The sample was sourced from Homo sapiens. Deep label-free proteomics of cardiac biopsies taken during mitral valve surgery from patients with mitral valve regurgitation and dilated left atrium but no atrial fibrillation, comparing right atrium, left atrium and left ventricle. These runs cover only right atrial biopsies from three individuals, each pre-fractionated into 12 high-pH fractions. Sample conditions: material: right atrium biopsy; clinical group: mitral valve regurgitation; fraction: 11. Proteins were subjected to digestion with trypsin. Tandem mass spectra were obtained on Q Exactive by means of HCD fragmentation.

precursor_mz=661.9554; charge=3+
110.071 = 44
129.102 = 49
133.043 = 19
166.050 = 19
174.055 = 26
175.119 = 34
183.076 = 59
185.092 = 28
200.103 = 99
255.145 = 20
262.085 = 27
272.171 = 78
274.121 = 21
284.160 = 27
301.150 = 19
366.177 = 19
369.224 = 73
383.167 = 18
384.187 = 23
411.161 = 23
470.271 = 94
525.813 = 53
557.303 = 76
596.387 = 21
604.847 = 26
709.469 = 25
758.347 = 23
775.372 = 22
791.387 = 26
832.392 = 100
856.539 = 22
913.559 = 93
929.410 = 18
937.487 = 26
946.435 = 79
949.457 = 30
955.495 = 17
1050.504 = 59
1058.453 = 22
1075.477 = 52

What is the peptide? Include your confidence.
AQTTVTC[Carbamidomethyl]M[Oxidation]ENGW[Dioxidation]SPTPR
How sure: high, 90%

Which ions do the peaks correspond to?
832.392 -> y7, 200.103 -> b2, 470.271 -> y4, 946.435 -> y8, 272.171 -> y2, 557.303 -> y5, 183.076 -> b2-17, 1075.477 -> y9, 175.119 -> y1, 185.092 -> int. SP, 262.085 -> int. TC[Carbamidomethyl], 758.347 -> y6-17, 384.187 -> b4-18, 1058.453 -> y9-17, 775.372 -> y6, 255.145 -> y2-17, 133.043 -> C(cam) immonium, 301.150 -> b3, 929.410 -> y8-17

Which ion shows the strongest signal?
m/z: 832.392 | Ion: y7 | Description: the last 7 residues (GWSPTPR), charge 1+

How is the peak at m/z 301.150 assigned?
Assignment for m/z 301.150: b3, i.e. the first 3 residues (AQT), charge 1+.

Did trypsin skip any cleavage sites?
Missed sites: 0.

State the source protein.
Complement factor H (CFH, P08603), residues 425 to 441.